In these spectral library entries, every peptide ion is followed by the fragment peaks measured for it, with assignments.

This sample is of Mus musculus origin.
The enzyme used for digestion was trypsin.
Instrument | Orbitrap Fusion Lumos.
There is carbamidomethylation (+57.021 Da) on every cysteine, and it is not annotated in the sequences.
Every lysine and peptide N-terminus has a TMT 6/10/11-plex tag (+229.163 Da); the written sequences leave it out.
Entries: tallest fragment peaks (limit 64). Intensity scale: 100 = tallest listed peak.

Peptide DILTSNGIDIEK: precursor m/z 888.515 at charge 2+
> mass_to_charge=173.150 RelativeIntensity=5
> mass_to_charge=175.157 RelativeIntensity=3
> mass_to_charge=176.160 RelativeIntensity=5
> mass_to_charge=186.153 RelativeIntensity=4
> mass_to_charge=188.160 RelativeIntensity=7
> mass_to_charge=201.124 RelativeIntensity=2 assignment=int(ID-CO)
> mass_to_charge=229.119 RelativeIntensity=2 assignment=int(ID)
> mass_to_charge=229.167 RelativeIntensity=2
> mass_to_charge=230.171 RelativeIntensity=72 assignment=tag ion
> mass_to_charge=247.197 RelativeIntensity=2
> mass_to_charge=248.181 RelativeIntensity=5
> mass_to_charge=259.104 RelativeIntensity=2 assignment=int(SNG)
> mass_to_charge=273.213 RelativeIntensity=15
> mass_to_charge=286.140 RelativeIntensity=2 assignment=int(GID)
> mass_to_charge=313.244 RelativeIntensity=2
> mass_to_charge=327.167 RelativeIntensity=2
> mass_to_charge=331.255 RelativeIntensity=2
> mass_to_charge=344.195 RelativeIntensity=4
> mass_to_charge=345.198 RelativeIntensity=100 assignment=b1
> mass_to_charge=360.152 RelativeIntensity=2 assignment=int(TSNG)
> mass_to_charge=376.277 RelativeIntensity=41 assignment=y1
> mass_to_charge=400.184 RelativeIntensity=2 assignment=int(NGID)
> mass_to_charge=430.287 RelativeIntensity=33 assignment=a2
> mass_to_charge=457.298 RelativeIntensity=4
> mass_to_charge=458.282 RelativeIntensity=52 assignment=b2
> mass_to_charge=487.216 RelativeIntensity=2
> mass_to_charge=487.309 RelativeIntensity=3 assignment=y2-H2O
> mass_to_charge=489.361 RelativeIntensity=2
> mass_to_charge=505.319 RelativeIntensity=21 assignment=y2
> mass_to_charge=543.371 RelativeIntensity=9 assignment=a3
> mass_to_charge=571.366 RelativeIntensity=37 assignment=b3
> mass_to_charge=618.404 RelativeIntensity=32 assignment=y3
> mass_to_charge=628.388 RelativeIntensity=6
> mass_to_charge=644.419 RelativeIntensity=4 assignment=a4
> mass_to_charge=654.403 RelativeIntensity=7 assignment=b4-H2O
> mass_to_charge=672.414 RelativeIntensity=17 assignment=b4
> mass_to_charge=715.420 RelativeIntensity=2 assignment=y4-H2O
> mass_to_charge=731.451 RelativeIntensity=3 assignment=a5
> mass_to_charge=733.431 RelativeIntensity=16 assignment=y4
> mass_to_charge=741.436 RelativeIntensity=5 assignment=b5-H2O
> mass_to_charge=759.446 RelativeIntensity=9 assignment=b5
> mass_to_charge=774.384 RelativeIntensity=3
> mass_to_charge=817.390 RelativeIntensity=2
> mass_to_charge=845.494 RelativeIntensity=3 assignment=a6
> mass_to_charge=846.513 RelativeIntensity=3 assignment=y5
> mass_to_charge=855.479 RelativeIntensity=3 assignment=b6-H2O
> mass_to_charge=873.489 RelativeIntensity=8 assignment=b6
> mass_to_charge=903.536 RelativeIntensity=10 assignment=y6
> mass_to_charge=930.511 RelativeIntensity=13 assignment=b7
> mass_to_charge=1000.554 RelativeIntensity=3 assignment=y7-NH3
> mass_to_charge=1015.599 RelativeIntensity=3 assignment=a8
> mass_to_charge=1017.578 RelativeIntensity=5 assignment=y7
> mass_to_charge=1043.594 RelativeIntensity=4 assignment=b8
> mass_to_charge=1104.611 RelativeIntensity=9 assignment=y8
> mass_to_charge=1140.611 RelativeIntensity=2 assignment=b9-H2O
> mass_to_charge=1141.597 RelativeIntensity=4 assignment=b9-NH3
> mass_to_charge=1158.622 RelativeIntensity=18 assignment=b9
> mass_to_charge=1205.659 RelativeIntensity=8 assignment=y9
> mass_to_charge=1271.706 RelativeIntensity=2 assignment=b10
> mass_to_charge=1318.743 RelativeIntensity=3 assignment=y10
> mass_to_charge=1400.749 RelativeIntensity=2 assignment=b11
> mass_to_charge=1617.891 RelativeIntensity=2
> mass_to_charge=1618.892 RelativeIntensity=3
> mass_to_charge=1620.898 RelativeIntensity=2
Assignment confidence: 0.99

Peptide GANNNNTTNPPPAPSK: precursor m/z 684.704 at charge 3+
> mass_to_charge=141.102 RelativeIntensity=10 assignment=int(PA-CO)
> mass_to_charge=167.118 RelativeIntensity=7 assignment=int(PP-CO)
> mass_to_charge=169.097 RelativeIntensity=15 assignment=int(PA)
> mass_to_charge=175.119 RelativeIntensity=15
> mass_to_charge=178.300 RelativeIntensity=7
> mass_to_charge=185.092 RelativeIntensity=7 assignment=int(PS)
> mass_to_charge=188.160 RelativeIntensity=5
> mass_to_charge=195.113 RelativeIntensity=8 assignment=int(PP)
> mass_to_charge=230.170 RelativeIntensity=44 assignment=tag ion
> mass_to_charge=248.181 RelativeIntensity=32
> mass_to_charge=266.150 RelativeIntensity=12 assignment=int(PPA)
> mass_to_charge=280.684 RelativeIntensity=29 assignment=y3²⁺
> mass_to_charge=287.192 RelativeIntensity=10 assignment=b1
> mass_to_charge=301.208 RelativeIntensity=5
> mass_to_charge=358.229 RelativeIntensity=14 assignment=b2
> mass_to_charge=359.029 RelativeIntensity=8
> mass_to_charge=363.204 RelativeIntensity=7 assignment=int(PPPA)
> mass_to_charge=376.277 RelativeIntensity=17 assignment=y1
> mass_to_charge=399.191 RelativeIntensity=4
> mass_to_charge=413.256 RelativeIntensity=64 assignment=y6²⁺
> mass_to_charge=440.709 RelativeIntensity=4
> mass_to_charge=449.719 RelativeIntensity=5
> mass_to_charge=458.229 RelativeIntensity=4
> mass_to_charge=461.782 RelativeIntensity=9 assignment=y7²⁺
> mass_to_charge=463.287 RelativeIntensity=5
> mass_to_charge=463.309 RelativeIntensity=12 assignment=y2
> mass_to_charge=472.273 RelativeIntensity=21 assignment=b3
> mass_to_charge=519.832 RelativeIntensity=4
> mass_to_charge=542.351 RelativeIntensity=5 assignment=y3-H2O
> mass_to_charge=558.322 RelativeIntensity=5 assignment=a4
> mass_to_charge=560.361 RelativeIntensity=100 assignment=y3
> mass_to_charge=576.844 RelativeIntensity=7
> mass_to_charge=577.344 RelativeIntensity=26
> mass_to_charge=578.302 RelativeIntensity=12
> mass_to_charge=586.315 RelativeIntensity=23 assignment=b4
> mass_to_charge=603.343 RelativeIntensity=6
> mass_to_charge=608.313 RelativeIntensity=9
> mass_to_charge=610.301 RelativeIntensity=8
> mass_to_charge=621.321 RelativeIntensity=72
> mass_to_charge=631.399 RelativeIntensity=21 assignment=y4
> mass_to_charge=634.366 RelativeIntensity=17
> mass_to_charge=645.809 RelativeIntensity=6
> mass_to_charge=652.874 RelativeIntensity=6
> mass_to_charge=653.320 RelativeIntensity=10
> mass_to_charge=653.374 RelativeIntensity=9
> mass_to_charge=672.365 RelativeIntensity=5 assignment=a5
> mass_to_charge=700.358 RelativeIntensity=21 assignment=b5
> mass_to_charge=728.451 RelativeIntensity=61 assignment=y5
> mass_to_charge=786.409 RelativeIntensity=6 assignment=a6
> mass_to_charge=797.372 RelativeIntensity=4 assignment=b6-NH3
> mass_to_charge=814.401 RelativeIntensity=22 assignment=b6
> mass_to_charge=815.348 RelativeIntensity=4
> mass_to_charge=825.504 RelativeIntensity=47 assignment=y6
> mass_to_charge=887.452 RelativeIntensity=6 assignment=a7
> mass_to_charge=915.450 RelativeIntensity=12 assignment=b7
> mass_to_charge=922.558 RelativeIntensity=8 assignment=y7
> mass_to_charge=998.483 RelativeIntensity=5 assignment=b8-H2O
> mass_to_charge=1016.495 RelativeIntensity=6 assignment=b8
> mass_to_charge=1067.516 RelativeIntensity=4
> mass_to_charge=1083.503 RelativeIntensity=6
> mass_to_charge=1085.513 RelativeIntensity=4
> mass_to_charge=1086.520 RelativeIntensity=6
> mass_to_charge=1113.510 RelativeIntensity=6 assignment=b9-NH3
> mass_to_charge=1130.540 RelativeIntensity=16 assignment=b9
Assignment confidence: 0.99

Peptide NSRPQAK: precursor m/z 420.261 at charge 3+
> mass_to_charge=136.087 RelativeIntensity=7
> mass_to_charge=149.024 RelativeIntensity=13
> mass_to_charge=158.093 RelativeIntensity=8
> mass_to_charge=164.082 RelativeIntensity=5
> mass_to_charge=171.138 RelativeIntensity=100
> mass_to_charge=173.150 RelativeIntensity=6
> mass_to_charge=175.119 RelativeIntensity=14
> mass_to_charge=175.157 RelativeIntensity=5
> mass_to_charge=176.160 RelativeIntensity=7
> mass_to_charge=186.153 RelativeIntensity=5
> mass_to_charge=188.160 RelativeIntensity=12
> mass_to_charge=209.104 RelativeIntensity=5
> mass_to_charge=226.119 RelativeIntensity=16
> mass_to_charge=227.114 RelativeIntensity=8
> mass_to_charge=230.171 RelativeIntensity=72 assignment=tag ion
> mass_to_charge=247.197 RelativeIntensity=12
> mass_to_charge=248.171 RelativeIntensity=5
> mass_to_charge=248.181 RelativeIntensity=89
> mass_to_charge=294.178 RelativeIntensity=5 assignment=b3²⁺
> mass_to_charge=316.219 RelativeIntensity=7 assignment=a1
> mass_to_charge=324.211 RelativeIntensity=16
> mass_to_charge=331.255 RelativeIntensity=18
> mass_to_charge=335.217 RelativeIntensity=29
> mass_to_charge=336.717 RelativeIntensity=7 assignment=y4²⁺
> mass_to_charge=338.208 RelativeIntensity=9
> mass_to_charge=344.214 RelativeIntensity=23 assignment=b1
> mass_to_charge=356.719 RelativeIntensity=10
> mass_to_charge=376.276 RelativeIntensity=36 assignment=y1
> mass_to_charge=388.240 RelativeIntensity=6
> mass_to_charge=388.258 RelativeIntensity=13
> mass_to_charge=392.739 RelativeIntensity=10
> mass_to_charge=406.737 RelativeIntensity=8 assignment=b5²⁺
> mass_to_charge=415.739 RelativeIntensity=6
> mass_to_charge=428.255 RelativeIntensity=7
> mass_to_charge=430.223 RelativeIntensity=5
> mass_to_charge=430.262 RelativeIntensity=6
> mass_to_charge=431.245 RelativeIntensity=17 assignment=b2
> mass_to_charge=444.277 RelativeIntensity=8
> mass_to_charge=447.313 RelativeIntensity=44 assignment=y2
> mass_to_charge=448.272 RelativeIntensity=15
> mass_to_charge=451.257 RelativeIntensity=17
> mass_to_charge=477.324 RelativeIntensity=5
> mass_to_charge=506.791 RelativeIntensity=5
> mass_to_charge=515.304 RelativeIntensity=11
> mass_to_charge=529.319 RelativeIntensity=5
> mass_to_charge=542.327 RelativeIntensity=6
> mass_to_charge=542.811 RelativeIntensity=9
> mass_to_charge=545.325 RelativeIntensity=9
> mass_to_charge=550.824 RelativeIntensity=13
> mass_to_charge=551.324 RelativeIntensity=25
> mass_to_charge=552.828 RelativeIntensity=25
> mass_to_charge=558.345 RelativeIntensity=14 assignment=y3-NH3
> mass_to_charge=570.320 RelativeIntensity=31 assignment=b3-NH3
> mass_to_charge=575.372 RelativeIntensity=10 assignment=y3
> mass_to_charge=618.382 RelativeIntensity=6
> mass_to_charge=637.389 RelativeIntensity=4
> mass_to_charge=672.425 RelativeIntensity=28 assignment=y4
> mass_to_charge=927.486 RelativeIntensity=4
> mass_to_charge=931.507 RelativeIntensity=6
> mass_to_charge=942.513 RelativeIntensity=11
> mass_to_charge=944.513 RelativeIntensity=15
> mass_to_charge=946.517 RelativeIntensity=4
> mass_to_charge=948.533 RelativeIntensity=12
> mass_to_charge=950.527 RelativeIntensity=14
Assignment confidence: 0.99